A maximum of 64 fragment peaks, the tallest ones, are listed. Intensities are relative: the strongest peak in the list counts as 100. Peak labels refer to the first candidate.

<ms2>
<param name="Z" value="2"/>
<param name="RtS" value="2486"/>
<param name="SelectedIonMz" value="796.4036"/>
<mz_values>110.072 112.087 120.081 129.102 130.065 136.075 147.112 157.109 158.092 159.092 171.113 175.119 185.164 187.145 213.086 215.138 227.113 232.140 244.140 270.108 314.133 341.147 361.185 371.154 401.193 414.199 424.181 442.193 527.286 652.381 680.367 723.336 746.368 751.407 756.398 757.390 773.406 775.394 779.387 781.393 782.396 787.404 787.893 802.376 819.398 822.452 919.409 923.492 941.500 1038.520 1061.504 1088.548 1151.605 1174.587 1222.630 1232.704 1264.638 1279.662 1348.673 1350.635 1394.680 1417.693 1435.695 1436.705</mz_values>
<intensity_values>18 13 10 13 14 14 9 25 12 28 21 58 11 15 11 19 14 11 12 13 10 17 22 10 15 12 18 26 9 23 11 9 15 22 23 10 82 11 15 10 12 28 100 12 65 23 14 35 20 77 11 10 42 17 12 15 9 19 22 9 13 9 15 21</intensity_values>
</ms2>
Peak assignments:
ion	m/z
y1+	175.119
y2+	232.140
y6+	773.406
y9+	1088.548
y11+	1348.673
y12+	1435.695
b2+	244.140
b7+	819.398
b9+	1061.504
b10+	1174.587
b12+	1417.693
y1-H2O+	157.109
y1-NH3+	158.092
y3-NH3+	401.193
b2-NH3+	227.113
b7-NH3+	802.376
p-H2O++	787.404
p-NH3++	787.893
immonium R-NH3	112.087
immonium Y	136.075
immonium W	159.092
y12+ 13C	1436.705
Best hit: RSPYSIDQNLWGR
Chance of being right: 99%
Modifications: none; Formula: C70H106N22O21; Monoisotopic mass: 1590.7903 Da; Intensity explained: 45%; Bonds covered: 8 of 12; Protein: Argininosuccinate synthase (argG, Q0RFB2); Organism: Frankia alni

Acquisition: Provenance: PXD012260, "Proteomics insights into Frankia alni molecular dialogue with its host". The biological source of the sample is Frankia alni ACN14a. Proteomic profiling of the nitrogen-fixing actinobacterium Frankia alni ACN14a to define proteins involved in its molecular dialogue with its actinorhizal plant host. Recorded for this sample: strain: ACN14a. Proteins were proteolysed with trypsin. Data acquired on Q Exactive.